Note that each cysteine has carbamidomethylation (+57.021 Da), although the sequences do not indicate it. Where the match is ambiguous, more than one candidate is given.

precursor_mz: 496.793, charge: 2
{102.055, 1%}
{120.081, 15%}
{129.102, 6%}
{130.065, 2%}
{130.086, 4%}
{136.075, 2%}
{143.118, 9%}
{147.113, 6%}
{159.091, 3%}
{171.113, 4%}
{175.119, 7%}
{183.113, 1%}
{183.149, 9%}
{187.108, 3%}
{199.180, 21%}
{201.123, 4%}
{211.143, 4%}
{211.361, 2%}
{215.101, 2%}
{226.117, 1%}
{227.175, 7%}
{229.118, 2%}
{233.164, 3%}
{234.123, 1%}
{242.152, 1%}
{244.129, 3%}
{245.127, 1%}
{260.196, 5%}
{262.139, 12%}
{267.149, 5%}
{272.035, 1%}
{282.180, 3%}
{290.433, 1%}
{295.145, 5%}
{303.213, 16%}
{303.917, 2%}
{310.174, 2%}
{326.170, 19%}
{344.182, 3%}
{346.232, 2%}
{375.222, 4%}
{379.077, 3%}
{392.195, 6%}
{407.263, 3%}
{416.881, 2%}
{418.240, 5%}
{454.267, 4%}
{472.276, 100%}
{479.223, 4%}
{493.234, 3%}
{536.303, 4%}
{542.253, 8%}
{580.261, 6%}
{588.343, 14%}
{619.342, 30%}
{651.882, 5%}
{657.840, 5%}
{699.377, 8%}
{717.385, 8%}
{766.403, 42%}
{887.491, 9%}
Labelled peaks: y1 (147.113) | y2 (262.139) | y3 (375.222) | y4 (472.276) | y5 (619.342) | y5^2 (310.174) | y6 (766.403) | b2 (227.175) | y1-H2O (129.102) | y1-NH3 (130.086) | y2-H2O (244.129) | y4-H2O (454.267) | a2 (199.180) | int PL-CO (183.149) | int LD-CO (201.123) | int PL (211.143) | int LD (229.118) | int FP (245.127) | int FF-CO (267.149) | int FF (295.145) | int PLD (326.170) | int FFP (392.195) | imm. F (120.081)
Putative peptide: LLFFPLDK [99%]
Modified residues: none
Elemental formula: C51H77N9O11
Monoisotopic mass: 991.5743 Da
Cleavages seen: 6 of 7
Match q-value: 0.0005
Protein: non-specific serine/threonine protein kinase (PPAR00522_LOCUS4740, A0A7S0YC35)
Residues: 229-236
Observed mass: 991.571 Da

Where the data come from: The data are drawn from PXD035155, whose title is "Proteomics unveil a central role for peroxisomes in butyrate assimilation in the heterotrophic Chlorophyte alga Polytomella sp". Species of origin: Polytomella sp. SAG 198.80. Digest: trypsin. Instrument | Q Exactive HF.